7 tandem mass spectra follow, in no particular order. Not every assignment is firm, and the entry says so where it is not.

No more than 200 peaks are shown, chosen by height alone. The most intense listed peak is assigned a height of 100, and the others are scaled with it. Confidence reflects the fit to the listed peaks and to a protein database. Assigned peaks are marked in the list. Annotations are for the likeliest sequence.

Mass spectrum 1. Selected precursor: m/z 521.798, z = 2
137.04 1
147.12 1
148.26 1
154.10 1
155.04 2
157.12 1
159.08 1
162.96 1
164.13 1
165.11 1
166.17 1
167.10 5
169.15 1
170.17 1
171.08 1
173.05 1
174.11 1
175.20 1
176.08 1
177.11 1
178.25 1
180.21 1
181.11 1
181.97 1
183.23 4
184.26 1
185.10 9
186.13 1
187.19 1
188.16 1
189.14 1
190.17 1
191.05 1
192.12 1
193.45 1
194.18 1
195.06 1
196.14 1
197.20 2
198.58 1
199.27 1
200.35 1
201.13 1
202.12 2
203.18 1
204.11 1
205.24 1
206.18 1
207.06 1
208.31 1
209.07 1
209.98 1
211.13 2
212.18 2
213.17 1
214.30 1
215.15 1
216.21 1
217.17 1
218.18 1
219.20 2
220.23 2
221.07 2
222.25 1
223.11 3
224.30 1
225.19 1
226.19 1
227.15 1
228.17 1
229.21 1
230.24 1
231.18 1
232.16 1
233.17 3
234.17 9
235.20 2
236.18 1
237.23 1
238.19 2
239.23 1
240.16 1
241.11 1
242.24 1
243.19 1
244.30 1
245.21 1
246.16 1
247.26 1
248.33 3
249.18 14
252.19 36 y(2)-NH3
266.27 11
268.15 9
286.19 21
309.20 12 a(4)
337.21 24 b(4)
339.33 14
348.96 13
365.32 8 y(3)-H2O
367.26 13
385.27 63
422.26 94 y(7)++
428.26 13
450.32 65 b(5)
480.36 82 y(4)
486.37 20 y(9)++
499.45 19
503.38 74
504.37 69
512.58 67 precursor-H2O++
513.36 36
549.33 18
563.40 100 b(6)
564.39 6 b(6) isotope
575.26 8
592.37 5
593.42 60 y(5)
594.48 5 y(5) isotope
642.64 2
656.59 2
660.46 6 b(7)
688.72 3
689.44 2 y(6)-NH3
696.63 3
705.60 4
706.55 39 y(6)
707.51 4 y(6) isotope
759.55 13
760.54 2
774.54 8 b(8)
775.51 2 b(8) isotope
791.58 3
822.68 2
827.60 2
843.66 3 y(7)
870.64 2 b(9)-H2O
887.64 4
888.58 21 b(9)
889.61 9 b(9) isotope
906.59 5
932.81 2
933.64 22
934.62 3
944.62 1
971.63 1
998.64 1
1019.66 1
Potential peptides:
  AGAHIIPNNK(+8) - very high
Mods: a heavy SILAC label on K10; Elemental formula: C39[13C]6H75N13[15N]2O13; Calculated mass: 1041.5811 Da

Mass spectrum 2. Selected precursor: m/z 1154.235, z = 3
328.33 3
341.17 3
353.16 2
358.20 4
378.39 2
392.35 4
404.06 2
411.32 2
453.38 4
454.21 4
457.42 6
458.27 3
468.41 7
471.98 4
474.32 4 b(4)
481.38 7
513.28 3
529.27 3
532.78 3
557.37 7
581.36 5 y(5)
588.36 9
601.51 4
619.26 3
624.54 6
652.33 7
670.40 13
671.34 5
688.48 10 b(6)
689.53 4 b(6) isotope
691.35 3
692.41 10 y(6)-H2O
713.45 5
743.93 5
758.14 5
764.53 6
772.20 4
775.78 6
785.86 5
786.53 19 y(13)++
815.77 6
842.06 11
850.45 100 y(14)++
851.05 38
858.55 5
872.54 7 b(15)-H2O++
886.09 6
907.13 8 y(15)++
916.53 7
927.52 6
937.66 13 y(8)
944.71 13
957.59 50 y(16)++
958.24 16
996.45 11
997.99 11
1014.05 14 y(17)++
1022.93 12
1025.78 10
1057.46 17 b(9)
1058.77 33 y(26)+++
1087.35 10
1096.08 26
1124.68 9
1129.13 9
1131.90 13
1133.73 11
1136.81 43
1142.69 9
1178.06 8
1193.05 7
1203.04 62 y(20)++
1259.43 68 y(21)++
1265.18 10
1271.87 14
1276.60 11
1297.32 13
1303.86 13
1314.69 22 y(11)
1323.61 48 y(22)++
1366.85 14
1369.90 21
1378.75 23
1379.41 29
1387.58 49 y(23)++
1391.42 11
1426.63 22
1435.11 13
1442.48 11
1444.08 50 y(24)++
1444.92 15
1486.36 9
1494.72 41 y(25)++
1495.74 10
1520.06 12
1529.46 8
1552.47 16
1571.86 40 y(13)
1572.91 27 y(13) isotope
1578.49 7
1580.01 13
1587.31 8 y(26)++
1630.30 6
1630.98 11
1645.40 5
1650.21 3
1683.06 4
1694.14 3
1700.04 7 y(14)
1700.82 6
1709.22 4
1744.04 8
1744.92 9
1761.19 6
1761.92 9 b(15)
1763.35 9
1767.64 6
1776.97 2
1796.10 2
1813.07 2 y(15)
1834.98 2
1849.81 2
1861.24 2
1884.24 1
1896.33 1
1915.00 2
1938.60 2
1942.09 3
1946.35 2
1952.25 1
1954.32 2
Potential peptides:
  N(deam)GDWTLQQLVDYLTIKPC(cam)ETFNLEYGTLK - moderate
  NGDWTLQQ(deam)LVDYLTIKPC(cam)ETFNLEYGTLK - very low
The site of the modification is ambiguous.

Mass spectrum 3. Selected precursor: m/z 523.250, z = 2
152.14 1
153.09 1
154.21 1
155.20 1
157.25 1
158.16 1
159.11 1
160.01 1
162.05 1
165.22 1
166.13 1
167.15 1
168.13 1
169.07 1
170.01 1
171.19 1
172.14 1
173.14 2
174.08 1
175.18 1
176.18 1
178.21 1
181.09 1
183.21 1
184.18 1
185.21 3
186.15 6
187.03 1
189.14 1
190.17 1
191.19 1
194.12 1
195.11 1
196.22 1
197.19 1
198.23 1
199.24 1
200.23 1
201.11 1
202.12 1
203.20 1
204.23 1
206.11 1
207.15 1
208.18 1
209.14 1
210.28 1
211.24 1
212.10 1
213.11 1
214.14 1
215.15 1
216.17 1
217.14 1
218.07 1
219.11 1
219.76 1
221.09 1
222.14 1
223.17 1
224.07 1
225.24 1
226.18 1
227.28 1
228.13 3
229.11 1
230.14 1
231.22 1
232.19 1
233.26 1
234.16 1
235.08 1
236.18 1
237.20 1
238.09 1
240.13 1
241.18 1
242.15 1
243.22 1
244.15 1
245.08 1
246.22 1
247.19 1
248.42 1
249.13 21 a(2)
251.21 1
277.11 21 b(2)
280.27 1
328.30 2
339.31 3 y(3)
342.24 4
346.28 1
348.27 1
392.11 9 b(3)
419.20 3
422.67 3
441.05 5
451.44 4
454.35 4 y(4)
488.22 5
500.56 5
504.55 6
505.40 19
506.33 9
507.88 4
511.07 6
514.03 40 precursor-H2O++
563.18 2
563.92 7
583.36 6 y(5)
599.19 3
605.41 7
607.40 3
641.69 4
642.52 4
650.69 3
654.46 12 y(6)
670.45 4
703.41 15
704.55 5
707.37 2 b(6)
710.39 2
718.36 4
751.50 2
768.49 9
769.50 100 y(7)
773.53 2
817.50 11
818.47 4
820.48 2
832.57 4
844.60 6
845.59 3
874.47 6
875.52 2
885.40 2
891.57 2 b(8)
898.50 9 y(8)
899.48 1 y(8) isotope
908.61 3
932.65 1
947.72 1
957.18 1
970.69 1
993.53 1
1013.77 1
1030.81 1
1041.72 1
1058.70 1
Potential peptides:
  FEDAEDIAK(+8) - very high
Mods: a heavy SILAC label on K9; Elemental formula: C39[13C]6H68N8[15N]2O18; Calculated mass: 1044.4855 Da

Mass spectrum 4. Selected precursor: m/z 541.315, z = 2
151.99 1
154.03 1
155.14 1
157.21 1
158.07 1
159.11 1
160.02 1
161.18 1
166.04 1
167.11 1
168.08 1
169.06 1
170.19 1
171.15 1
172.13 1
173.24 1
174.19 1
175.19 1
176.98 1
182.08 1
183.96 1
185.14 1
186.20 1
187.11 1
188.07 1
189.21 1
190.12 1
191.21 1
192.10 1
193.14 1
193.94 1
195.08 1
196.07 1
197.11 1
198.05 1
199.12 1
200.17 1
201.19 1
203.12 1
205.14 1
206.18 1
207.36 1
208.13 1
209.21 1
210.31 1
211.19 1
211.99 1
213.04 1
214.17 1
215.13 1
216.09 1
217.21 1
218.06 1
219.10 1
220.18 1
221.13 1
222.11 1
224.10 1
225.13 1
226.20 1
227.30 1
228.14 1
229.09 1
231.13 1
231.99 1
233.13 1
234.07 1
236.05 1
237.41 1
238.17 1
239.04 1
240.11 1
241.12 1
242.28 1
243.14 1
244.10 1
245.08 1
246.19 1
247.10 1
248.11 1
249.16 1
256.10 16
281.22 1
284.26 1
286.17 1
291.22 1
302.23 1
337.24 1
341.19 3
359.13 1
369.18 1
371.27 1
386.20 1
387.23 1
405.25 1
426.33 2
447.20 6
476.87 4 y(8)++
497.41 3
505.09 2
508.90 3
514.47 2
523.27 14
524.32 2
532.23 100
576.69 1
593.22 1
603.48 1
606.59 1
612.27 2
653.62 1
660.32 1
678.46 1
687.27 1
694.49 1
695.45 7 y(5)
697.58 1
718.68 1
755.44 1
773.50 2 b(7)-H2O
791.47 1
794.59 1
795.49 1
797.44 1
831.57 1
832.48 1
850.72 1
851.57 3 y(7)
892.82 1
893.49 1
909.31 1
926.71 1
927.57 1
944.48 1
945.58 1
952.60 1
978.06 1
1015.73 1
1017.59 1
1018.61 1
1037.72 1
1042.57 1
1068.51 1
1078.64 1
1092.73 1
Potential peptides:
  ETGVYQLK(+8)K(+8) - very high
Mods: a heavy SILAC label on K8 and a heavy SILAC label on K9; Elemental formula: C36[13C]12H80N8[15N]4O15; Calculated mass: 1080.6150 Da

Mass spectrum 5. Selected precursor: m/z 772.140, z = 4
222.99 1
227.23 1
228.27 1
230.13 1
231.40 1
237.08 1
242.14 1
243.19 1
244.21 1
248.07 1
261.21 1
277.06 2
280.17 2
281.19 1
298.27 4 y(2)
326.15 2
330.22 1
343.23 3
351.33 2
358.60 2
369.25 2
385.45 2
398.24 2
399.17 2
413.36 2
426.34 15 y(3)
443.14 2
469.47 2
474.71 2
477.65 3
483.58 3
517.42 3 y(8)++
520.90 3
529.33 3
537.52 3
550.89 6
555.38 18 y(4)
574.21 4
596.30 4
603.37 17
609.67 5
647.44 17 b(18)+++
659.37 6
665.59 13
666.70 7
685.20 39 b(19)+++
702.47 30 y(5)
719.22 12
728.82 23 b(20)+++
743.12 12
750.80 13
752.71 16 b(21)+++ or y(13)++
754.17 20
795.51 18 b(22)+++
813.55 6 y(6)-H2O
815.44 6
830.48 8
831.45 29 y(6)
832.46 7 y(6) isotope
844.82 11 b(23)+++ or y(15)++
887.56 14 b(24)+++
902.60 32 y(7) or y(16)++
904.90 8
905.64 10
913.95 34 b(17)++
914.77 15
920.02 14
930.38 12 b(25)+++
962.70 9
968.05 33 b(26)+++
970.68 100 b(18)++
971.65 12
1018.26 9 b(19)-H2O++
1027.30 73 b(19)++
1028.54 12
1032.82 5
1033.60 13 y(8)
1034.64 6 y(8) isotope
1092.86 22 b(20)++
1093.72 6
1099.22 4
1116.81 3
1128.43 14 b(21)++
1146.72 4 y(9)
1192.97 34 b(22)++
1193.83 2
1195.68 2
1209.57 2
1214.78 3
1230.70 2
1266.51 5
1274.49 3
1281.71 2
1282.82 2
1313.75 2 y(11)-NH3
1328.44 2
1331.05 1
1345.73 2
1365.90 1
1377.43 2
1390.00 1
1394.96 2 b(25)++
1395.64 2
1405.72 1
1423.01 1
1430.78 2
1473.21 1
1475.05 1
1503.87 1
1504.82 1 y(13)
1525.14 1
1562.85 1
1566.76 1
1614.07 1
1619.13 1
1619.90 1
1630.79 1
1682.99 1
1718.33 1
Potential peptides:
  TYIFGHK(+8)NPDTDAISSAIIMAEFEQLR(+10) - very high
Mods: a heavy SILAC label on K7 and a heavy SILAC label on R27; Elemental formula: C125[13C]12H211N29[15N]6O43S; Calculated mass: 3084.5345 Da

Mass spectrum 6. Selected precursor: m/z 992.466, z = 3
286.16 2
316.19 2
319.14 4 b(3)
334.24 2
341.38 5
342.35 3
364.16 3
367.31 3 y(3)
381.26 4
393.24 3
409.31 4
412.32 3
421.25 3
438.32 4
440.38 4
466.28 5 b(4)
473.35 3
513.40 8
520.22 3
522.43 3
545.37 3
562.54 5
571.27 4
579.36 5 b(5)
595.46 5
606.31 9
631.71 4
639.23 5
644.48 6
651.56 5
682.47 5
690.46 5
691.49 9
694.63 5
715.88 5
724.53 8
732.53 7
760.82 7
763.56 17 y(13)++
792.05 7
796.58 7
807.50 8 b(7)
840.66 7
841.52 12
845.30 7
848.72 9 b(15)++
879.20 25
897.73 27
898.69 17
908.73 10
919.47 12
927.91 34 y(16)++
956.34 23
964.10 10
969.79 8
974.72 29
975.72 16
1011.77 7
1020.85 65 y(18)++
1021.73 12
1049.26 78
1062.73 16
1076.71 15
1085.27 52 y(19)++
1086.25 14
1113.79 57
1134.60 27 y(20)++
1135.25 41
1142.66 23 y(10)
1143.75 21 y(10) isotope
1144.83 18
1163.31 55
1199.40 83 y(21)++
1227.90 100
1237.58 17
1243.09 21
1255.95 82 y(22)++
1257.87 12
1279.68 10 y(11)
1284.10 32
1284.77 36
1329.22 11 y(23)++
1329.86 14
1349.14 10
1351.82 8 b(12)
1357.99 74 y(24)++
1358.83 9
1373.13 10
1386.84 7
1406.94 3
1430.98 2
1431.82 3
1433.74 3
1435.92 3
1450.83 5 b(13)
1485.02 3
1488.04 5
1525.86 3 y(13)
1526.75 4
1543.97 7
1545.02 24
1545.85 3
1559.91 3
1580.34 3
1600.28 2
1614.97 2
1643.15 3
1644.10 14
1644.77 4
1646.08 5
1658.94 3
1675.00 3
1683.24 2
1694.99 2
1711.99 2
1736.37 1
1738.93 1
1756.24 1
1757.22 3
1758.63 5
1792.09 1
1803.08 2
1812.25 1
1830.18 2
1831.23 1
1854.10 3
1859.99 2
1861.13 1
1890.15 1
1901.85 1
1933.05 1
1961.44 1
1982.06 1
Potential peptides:
  (cam)-GFGFIEVEGENDVFVHFSAINQDGYK - low

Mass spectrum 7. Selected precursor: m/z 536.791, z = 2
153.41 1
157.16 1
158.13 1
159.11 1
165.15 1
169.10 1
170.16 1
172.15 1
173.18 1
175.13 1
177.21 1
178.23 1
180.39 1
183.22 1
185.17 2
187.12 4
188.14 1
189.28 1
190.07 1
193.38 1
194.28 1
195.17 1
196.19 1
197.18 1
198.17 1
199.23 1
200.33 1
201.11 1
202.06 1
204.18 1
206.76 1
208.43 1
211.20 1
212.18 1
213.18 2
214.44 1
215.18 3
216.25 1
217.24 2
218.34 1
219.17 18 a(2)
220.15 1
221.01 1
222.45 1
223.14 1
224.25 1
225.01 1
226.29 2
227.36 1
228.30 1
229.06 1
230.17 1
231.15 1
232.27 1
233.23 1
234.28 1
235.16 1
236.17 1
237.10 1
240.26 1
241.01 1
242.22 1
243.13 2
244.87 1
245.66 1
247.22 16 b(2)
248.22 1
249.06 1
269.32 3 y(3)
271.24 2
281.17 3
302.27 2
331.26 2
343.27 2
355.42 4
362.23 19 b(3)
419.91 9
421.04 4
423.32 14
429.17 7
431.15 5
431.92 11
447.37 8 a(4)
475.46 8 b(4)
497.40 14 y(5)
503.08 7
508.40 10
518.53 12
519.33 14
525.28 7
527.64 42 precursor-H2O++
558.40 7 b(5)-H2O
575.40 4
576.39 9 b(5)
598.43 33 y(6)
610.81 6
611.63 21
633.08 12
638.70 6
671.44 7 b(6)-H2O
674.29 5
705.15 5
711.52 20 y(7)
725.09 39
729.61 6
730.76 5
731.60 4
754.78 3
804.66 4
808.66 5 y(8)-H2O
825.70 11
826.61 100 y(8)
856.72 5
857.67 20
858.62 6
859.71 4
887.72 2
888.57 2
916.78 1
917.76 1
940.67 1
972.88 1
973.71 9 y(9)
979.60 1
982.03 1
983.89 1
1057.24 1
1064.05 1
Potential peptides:
  VFDLTIDGGK(+8) - very high
Mods: a heavy SILAC label on K10; Elemental formula: C42[13C]6H77N9[15N]2O16; Calculated mass: 1071.5692 Da

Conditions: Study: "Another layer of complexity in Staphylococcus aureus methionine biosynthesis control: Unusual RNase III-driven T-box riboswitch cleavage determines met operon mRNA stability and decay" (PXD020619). The sample analysed here came from Staphylococcus aureus subsp. aureus str. Newman. Digestion was done with trypsin. Expect fragment mass errors of up to 0.5 m/z.